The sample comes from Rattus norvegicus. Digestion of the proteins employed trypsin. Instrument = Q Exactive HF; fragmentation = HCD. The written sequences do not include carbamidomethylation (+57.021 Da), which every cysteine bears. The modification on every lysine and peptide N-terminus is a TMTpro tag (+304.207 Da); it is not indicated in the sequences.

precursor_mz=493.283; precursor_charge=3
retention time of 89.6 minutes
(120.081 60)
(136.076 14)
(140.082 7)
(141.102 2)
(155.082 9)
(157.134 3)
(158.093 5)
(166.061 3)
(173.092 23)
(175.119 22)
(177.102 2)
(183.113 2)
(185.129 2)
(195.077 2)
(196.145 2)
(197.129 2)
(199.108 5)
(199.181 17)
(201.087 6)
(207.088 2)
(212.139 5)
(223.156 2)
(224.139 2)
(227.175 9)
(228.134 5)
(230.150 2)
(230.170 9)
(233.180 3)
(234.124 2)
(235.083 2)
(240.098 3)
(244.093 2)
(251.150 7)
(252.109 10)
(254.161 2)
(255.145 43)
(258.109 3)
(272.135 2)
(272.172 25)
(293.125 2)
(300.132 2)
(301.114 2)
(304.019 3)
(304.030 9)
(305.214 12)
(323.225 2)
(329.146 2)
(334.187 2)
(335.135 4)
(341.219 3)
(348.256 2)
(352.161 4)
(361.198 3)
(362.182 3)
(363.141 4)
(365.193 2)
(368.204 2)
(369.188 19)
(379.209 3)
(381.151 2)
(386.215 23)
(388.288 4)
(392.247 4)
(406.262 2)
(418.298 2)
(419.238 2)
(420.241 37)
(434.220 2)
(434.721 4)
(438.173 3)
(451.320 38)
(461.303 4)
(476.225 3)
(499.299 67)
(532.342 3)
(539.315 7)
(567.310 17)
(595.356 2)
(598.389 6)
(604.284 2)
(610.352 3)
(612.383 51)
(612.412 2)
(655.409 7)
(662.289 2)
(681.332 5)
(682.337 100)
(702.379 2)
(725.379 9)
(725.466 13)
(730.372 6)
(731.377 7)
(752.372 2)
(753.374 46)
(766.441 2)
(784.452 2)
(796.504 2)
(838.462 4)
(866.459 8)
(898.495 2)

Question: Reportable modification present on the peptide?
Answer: None.

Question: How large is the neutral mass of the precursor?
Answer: 1476.827 Da. Working: subtract the proton mass 1.00728 from the m/z, then multiply by 3.

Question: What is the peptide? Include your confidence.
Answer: DFDALLINPR
ID confidence: near certain, 99%

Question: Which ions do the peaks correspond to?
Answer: 120.081: F immonium | 157.134: int. AL-CO | 158.093: y1-NH3+ | 175.119: y1+ | 185.129: int. AL | 199.181: int. LL-CO | 227.175: int. LL | 228.134: int. IN | 254.161: y2-H2O+ | 255.145: y2-NH3+ | 272.172: y2+ | 305.214: intact tag | 341.219: int. LIN | 368.204: y3-H2O+ | 369.188: y3-NH3+ | 386.215: y3+ | 392.247: a1+ | 420.241: b1+ | 499.299: y4+ | 539.315: a2+ | 567.310: b2+ | 595.356: y5-NH3+ | 612.383: y5+ | 682.337: b3+ | 725.379: a4+ | 725.466: y6+ | 753.374: b4+ | 796.504: y7+ | 838.462: a5+ | 866.459: b5+

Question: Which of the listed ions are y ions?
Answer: y1, y2, y3, y4, y5, y6 and y7.

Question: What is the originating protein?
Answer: Guanine deaminase (Gda, Q9WTT6), residues 394 to 403.